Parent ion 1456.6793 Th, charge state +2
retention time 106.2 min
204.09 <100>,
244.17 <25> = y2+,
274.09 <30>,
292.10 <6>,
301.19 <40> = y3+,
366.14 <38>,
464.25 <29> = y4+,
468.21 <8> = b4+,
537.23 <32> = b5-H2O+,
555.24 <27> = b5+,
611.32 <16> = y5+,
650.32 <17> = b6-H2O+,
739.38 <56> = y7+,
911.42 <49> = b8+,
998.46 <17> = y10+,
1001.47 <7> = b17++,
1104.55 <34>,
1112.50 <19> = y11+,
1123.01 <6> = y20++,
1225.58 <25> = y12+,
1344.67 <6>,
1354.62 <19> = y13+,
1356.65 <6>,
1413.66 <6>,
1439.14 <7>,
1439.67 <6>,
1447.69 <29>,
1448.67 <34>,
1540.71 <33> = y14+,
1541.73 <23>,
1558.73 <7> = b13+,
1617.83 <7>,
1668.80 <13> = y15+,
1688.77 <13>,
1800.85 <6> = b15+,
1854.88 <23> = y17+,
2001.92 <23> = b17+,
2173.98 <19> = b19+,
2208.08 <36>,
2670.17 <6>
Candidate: (-17.03)-QLENSLNEFGEKWELNSGDGAFYGPK (99%)
Modifications: cyclisation to pyroglutamate on the N-terminus; Formula: C131H186N32O44; Monoisotopic mass: 2911.3301 Da; Error: +4.8 ppm; Explained intensity: 57%; Cleavages seen: 17 of 25; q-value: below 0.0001; Protein: Threonine--tRNA ligase 1, cytoplasmic (TARS1, P26639); Residues: 518-543; Protein's organism: Homo sapiens; Neutral mass: 2911.344 Da; Residues the ladder does not order: Q1-N4, N7-E8, G10-E11, G18-D19, G20-A21, P25-K26

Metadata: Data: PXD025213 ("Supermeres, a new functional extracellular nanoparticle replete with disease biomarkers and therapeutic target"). The sample derives from Homo sapiens. Digested with trypsin. The instrument was Q Exactive Plus, and the fragmentation method was HCD.